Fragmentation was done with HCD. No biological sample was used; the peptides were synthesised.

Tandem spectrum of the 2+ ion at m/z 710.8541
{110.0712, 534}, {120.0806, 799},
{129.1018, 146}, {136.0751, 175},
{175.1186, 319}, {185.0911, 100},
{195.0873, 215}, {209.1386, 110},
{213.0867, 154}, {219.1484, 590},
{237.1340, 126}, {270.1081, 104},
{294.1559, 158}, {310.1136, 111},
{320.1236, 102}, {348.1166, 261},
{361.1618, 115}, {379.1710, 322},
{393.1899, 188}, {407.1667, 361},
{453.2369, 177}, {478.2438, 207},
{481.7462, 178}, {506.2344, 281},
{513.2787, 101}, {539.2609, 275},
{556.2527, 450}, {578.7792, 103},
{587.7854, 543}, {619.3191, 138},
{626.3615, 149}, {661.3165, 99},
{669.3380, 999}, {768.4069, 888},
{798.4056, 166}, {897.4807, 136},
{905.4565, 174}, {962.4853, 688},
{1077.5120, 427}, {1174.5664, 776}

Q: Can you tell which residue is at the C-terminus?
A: R, that is, arginine.

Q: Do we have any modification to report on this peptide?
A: No modification to report.

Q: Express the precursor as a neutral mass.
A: By the relation M = (m/z − 1.00728) × 2, M is 1419.694 Da.

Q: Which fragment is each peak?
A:
y1 +R	175.1186
y3 +SM	393.1899
y4 +Y	556.2527
y5 +L	669.3380
y6 +V	768.4069
y7 +H	905.4565
y7 2+	453.2369
y8 +G	962.4853
y8 2+	481.7462
y9 +D	1077.5120
y9 2+	539.2609
y10 +P	1174.5664
y10 2+	587.7854
y11 2+ +F	661.3165
y10-H2O 2+	578.7792
a2	219.1484
int(PD-CO)	185.0911
int(GH)	195.0873
int(HV-CO)	209.1386
int(PD)	213.0867
int(HV)	237.1340
int(PDG)	270.1081
int(GHV)	294.1559
int(DGH)	310.1136
int(PDGH)	407.1667
int(PDGHV)	506.2344
int(HVLY)	513.2787
int(PDGHVL)	619.3191
imm(H)	110.0712
imm(F)	120.0806
imm(Y)	136.0751

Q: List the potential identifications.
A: VFPDGHVLYSMR (prob. 0.99)

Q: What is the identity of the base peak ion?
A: The ion at m/z 669.3380 is y5, corresponding to the last 5 residues (LYSMR), charge 1+.

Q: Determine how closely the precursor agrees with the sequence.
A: Calc. m/z 710.8557, error -2.3 ppm.